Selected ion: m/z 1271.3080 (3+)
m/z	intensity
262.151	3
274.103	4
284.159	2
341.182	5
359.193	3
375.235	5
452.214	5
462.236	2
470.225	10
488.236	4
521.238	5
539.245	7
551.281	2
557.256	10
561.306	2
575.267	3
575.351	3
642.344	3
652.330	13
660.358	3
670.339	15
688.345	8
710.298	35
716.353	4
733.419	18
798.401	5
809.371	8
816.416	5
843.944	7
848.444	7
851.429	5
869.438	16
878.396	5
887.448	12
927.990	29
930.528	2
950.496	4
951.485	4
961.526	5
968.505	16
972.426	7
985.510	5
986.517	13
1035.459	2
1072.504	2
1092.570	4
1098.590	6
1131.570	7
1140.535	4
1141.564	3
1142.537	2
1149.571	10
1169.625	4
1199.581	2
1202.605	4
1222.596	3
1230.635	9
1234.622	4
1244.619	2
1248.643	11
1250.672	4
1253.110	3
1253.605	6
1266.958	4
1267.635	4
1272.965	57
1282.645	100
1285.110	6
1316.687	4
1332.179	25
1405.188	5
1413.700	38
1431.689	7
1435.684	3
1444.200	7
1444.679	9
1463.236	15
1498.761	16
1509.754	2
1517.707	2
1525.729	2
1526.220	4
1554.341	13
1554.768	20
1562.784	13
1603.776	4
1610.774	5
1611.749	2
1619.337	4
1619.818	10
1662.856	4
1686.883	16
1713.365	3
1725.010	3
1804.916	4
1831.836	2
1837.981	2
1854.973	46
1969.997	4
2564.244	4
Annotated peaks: {"y2 +SR": 262.151, "y3 +L": 375.235, "y5 +TV": 575.351, "y7 +GT": 733.419, "y8 +D": 848.444, "y9 +L": 961.526, "y10 +H": 1098.590, "y11 +A": 1169.625, "y12 +F": 1316.687, "y16": 1686.883, "y16(2+)": 843.944, "y18 +PA": 1854.973, "y18(2+)": 927.990, "y19 +D": 1969.997, "y19(2+)": 985.510, "y21(2+) +LT": 1092.570, "y25": 2564.244, "y25(2+)": 1282.645, "y26(2+) +V": 1332.179, "y27(2+) +Y": 1413.700, "y28(2+) +V": 1463.236, "y29(2+) +A": 1498.761, "y30(2+) +Q": 1562.784, "y31(2+) +I": 1619.337, "y32(2+) +S": 1662.856, "y33(2+) +T": 1713.365, "b3 +EGS": 274.103, "b5 +IT": 488.236, "b6 +S": 575.267, "b7 +I": 688.345, "b8 +Q": 816.416, "b9 +A": 887.448, "b10 +V": 986.517, "b11 +Y": 1149.571, "b12 +V": 1248.643, "y22-NH3(2+)": 1141.564, "y27-NH3(2+)": 1405.188, "y35-NH3(2+)": 1804.916, "b5-H2O": 470.225, "b6-H2O": 557.256, "b7-H2O": 670.339, "b8-H2O": 798.401, "b9-H2O": 869.438, "b10-H2O": 968.505, "b11-H2O": 1131.570, "b12-H2O": 1230.635, "b16-H2O": 1610.774, "b16-NH3": 1611.749, "a7": 660.358, "int. APAT": 341.182, "int. GSIT": 359.193, "int. QAVY": 462.236}
Leading candidate: EGSITSIQAVYVPAD[-18.0106]DLTDPAPATTFAHLDGTTVLSR
Chance of being right: 0.45
Alternative assignments: EGSITSIQAVYVPADD[-18.0106]LTDPAPATTFAHLDGTTVLSR (0.45)
The site of the modification is ambiguous.
From protein: ATP synthase subunit beta (atpD, P26527)
Residues: 308-344

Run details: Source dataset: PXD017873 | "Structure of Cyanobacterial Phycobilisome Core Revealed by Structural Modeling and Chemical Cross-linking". The material is from Synechocystis sp. PCC 6803 substr. GT-S. Sample conditions: treatment: BS3 chemical cross-linking. Proteolysis: trypsin. Instrument used: Q Exactive HF.